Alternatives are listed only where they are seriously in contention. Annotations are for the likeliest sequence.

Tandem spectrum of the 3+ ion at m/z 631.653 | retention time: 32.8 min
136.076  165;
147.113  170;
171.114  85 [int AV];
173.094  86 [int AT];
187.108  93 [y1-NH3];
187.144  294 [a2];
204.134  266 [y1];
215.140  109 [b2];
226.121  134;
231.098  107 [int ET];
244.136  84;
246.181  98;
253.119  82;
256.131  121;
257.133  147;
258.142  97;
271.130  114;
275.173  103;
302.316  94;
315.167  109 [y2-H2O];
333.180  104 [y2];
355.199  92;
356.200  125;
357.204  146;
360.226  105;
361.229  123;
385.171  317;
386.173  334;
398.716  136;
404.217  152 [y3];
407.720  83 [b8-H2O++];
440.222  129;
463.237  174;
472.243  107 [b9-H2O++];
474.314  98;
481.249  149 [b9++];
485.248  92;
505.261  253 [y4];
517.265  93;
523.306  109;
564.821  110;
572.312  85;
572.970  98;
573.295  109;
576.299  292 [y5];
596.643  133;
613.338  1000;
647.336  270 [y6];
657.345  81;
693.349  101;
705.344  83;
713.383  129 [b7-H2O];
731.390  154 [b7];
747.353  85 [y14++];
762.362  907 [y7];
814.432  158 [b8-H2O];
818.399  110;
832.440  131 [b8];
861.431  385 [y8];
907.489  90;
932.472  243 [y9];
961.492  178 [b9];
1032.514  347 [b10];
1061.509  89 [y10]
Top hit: TLKGETTTEAVDAATAEK[Carbamidomethyl] 0.50; TLKGETTTEAVDAATAE[Carbamidomethyl]K 0.25
Observed mass: 1891.937 Da

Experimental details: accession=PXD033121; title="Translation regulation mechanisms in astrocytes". The sample was obtained from Mus musculus. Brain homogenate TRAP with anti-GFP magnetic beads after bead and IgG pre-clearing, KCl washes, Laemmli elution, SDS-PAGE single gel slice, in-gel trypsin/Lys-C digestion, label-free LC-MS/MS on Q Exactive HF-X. The peptides come from proteins digested with trypsin. Spectra were acquired by HCD fragmentation.